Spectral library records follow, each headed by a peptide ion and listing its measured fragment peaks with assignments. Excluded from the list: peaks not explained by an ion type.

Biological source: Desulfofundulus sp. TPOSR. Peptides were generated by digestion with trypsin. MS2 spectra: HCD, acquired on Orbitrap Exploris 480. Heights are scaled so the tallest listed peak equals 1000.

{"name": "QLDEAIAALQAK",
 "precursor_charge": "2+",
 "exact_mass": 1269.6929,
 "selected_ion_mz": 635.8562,
 "mz_values": [626.855,601.369,1029.563,714.459,129.103,214.156,785.490,245.079,469.196,530.335,242.150,340.151,316.115,794.410,147.114,102.056,459.297,540.235,914.533,329.184,346.210,539.247,101.072,218.151,225.125],
 "intensity_values": [1000,973,672,580,520,499,460,396,315,286,272,236,234,211,207,197,184,182,180,172,166,162,157,151,141],
 "ann": ["prec-H2O^2+","y6","y10","y7","y1-H2O","a2","y8","int(DE)","b4-NH3","y5","b2","b3-NH3","int(DEA)","b8-H2O","y1","E immonium","y4","b5-NH3","y9","a3","y3","b5-H2O","a1","y2","b2-NH3"]}
Estimated confidence: 0.99

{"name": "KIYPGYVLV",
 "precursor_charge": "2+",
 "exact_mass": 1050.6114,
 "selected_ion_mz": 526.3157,
 "mz_values": [821.455,722.391,136.076,417.215,118.087,231.170,793.464,318.147,559.322,934.546,263.140,405.254,213.162,804.421],
 "intensity_values": [1000,690,451,433,374,314,280,206,179,166,112,110,96,73],
 "ann": ["b7","b6","Y immonium","int(PGYV)","y1","y2","a7","int(YPG)","b5","b8","int(YV)","b3","y2-H2O","b7-NH3"]}
Estimated confidence: 0.99